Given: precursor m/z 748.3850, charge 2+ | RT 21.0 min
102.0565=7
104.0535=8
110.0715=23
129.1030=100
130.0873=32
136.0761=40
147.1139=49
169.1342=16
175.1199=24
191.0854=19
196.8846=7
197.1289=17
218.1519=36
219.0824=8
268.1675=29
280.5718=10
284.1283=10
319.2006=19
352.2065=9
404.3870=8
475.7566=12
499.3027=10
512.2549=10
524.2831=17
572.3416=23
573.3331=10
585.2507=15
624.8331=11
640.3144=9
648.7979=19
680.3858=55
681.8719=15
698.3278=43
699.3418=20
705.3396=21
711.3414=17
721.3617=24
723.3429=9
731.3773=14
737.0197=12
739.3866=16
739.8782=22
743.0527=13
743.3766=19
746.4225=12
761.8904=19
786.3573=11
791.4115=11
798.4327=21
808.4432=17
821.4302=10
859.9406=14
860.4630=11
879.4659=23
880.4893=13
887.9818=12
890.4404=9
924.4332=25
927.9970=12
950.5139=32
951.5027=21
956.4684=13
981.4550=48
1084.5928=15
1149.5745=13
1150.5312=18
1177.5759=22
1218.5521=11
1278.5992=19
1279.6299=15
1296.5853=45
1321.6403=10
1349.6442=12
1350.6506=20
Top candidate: (-17.03)-QAMRDIPEGPVTAK
ID confidence: confident, 99%
Mods: cyclisation to pyroglutamate on the N-terminus
Elemental formula: C64H106N18O21S
Calculated mass: 1494.7501 Da
Bond coverage: 7 of 13
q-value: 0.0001
Protein: NADH-quinone oxidoreductase subunit D (nuoD, A0A8S0X0P8)
Residues: 275-288
Protein's organism: Acididesulfobacillus acetoxydans
Observed mass: 1494.755 Da
Order not fixed by the main ion series: Q1-D5, P7-E8, P10-V11
Fragment ions: y1-H2O (129.10); y1 (147.11); b9 (981.46); b6 (698.33); y2 (218.15); y1-NH3 (130.09); b8 (924.43); y6 (572.34); precursor-NH3²⁺ (739.88); b11 (1177.58); y8 (798.43); y3 (319.20); precursor-H2O²⁺ (739.39); b5 (585.25); a11 (1149.57); b13 (1349.64); internal PEG (284.13); immonium M (104.05); immonium E (102.06)

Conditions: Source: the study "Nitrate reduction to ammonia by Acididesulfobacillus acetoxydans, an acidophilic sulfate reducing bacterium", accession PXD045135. Derived from Acididesulfobacillus acetoxydans. Acididesulfobacillus acetoxydans, an acidophilic sulfate reducer, was grown with nitrate or sulfate as electron acceptor to find enzymes of dissimilatory nitrate reduction to ammonium. Comparative proteomics of four biological replicates per condition was performed. Conditions of this sample: strain: DSM 29876; material: cells; medium: anoxic basal medium with glycerol and yeast extract; time: mid-exponential phase; treatment: sulfate as electron acceptor (20 mM sulfate). The peptides result from digestion with trypsin. For these measurements the instrument was Orbitrap Exploris 480 and fragmentation was done by HCD.